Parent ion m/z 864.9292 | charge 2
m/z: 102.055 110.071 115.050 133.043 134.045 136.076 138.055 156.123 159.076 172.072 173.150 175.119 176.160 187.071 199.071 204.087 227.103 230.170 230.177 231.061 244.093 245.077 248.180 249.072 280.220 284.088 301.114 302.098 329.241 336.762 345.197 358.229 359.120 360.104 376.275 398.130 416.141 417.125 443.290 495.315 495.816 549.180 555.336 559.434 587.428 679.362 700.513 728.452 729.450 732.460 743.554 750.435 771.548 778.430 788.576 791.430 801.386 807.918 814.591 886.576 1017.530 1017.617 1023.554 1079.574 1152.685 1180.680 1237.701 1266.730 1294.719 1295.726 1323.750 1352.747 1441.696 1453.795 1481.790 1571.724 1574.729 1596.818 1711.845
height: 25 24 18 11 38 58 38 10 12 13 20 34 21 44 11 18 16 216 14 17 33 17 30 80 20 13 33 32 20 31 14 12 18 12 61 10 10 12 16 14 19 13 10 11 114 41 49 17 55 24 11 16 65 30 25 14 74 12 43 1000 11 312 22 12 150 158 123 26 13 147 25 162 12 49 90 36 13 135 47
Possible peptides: {"(tmt)-K(tmt)LADMYGGGEDD": 0.99}
Precursor mass error: -0.2 ppm
Share of listed intensity explained: 63%
Bond coverage: 10 of 11
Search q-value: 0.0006
Order not fixed by the main ion series: G9-E10
Explained peaks: 102.055 imm. E, 115.050 internal GG, 134.045 y1, 136.076 imm. Y, 159.076 internal AD-CO, 172.072 internal GGG, 187.071 internal AD, 230.170 cleaved tag, 231.061 y2-H2O, 244.093 internal GGE, 245.077 internal ED, 249.072 y2, 284.088 internal GED-H2O, 301.114 internal GGGE, 302.098 internal GED, 359.120 internal GGED, 360.104 y3-H2O, 417.125 y4-H2O, 549.180 y6, 559.434 a1, 587.428 b1, 700.513 b2, 743.554 a3, 771.548 b3, 886.576 b4, 1017.617 b5, 1152.685 a6, 1180.680 b6, 1237.701 b7, 1266.730 a8, 1294.719 b8

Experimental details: The sample material stems from Homo sapiens. Sample details: material: esophageal biopsy; multiplexed: Barrett's esophagus, paired adjacent normal and non-Barrett's control biopsies. Cleavage enzyme: trypsin. Measurements were performed with Q Exactive HF-X as the instrument. Charge deconvolution was applied to those fragments whose charge was readable.